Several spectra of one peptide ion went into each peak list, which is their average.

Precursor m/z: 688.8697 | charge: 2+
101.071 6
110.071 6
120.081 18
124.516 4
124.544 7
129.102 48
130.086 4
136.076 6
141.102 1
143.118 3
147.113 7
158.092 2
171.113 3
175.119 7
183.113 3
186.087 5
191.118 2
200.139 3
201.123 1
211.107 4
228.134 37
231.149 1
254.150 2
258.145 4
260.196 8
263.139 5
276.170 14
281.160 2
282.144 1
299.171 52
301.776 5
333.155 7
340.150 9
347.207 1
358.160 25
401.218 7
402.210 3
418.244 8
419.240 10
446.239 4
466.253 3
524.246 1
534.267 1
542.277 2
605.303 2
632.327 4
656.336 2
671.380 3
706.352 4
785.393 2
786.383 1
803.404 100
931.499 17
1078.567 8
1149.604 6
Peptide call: INAFKPTADRPF
Reliability: very high, 99%
Other possibilities: nothing close
Mods: none | Intensity explained: 65% | Bond coverage: 10 of 11 | Taxon: Escherichia coli | Order not fixed by the main ion series: P11-F12
Labelled peaks: 120.081 = immonium F, 158.092 = internal-NA-CO, 186.087 = internal-NA, 200.139 = a2, 211.107 = b2-NH3, 228.134 = b2, 263.139 = y2, 276.170 = internal-FK, 281.160 = b3-H2O, 282.144 = b3-NH3, 299.171 = b3, 333.155 = internal-NAF, 347.207 = internal-AFK, 418.244 = a4, 419.240 = y3, 446.239 = b4, 466.253 = y8++, 534.267 = y4, 605.303 = y5, 632.327 = y11++, 671.380 = b6, 706.352 = y6, 785.393 = y7-H2O, 786.383 = y7-NH3, 803.404 = y7, 931.499 = y8, 1078.567 = y9, 1149.604 = y10

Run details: Origin (species): Escherichia coli. Peptides were fragmented with HCD.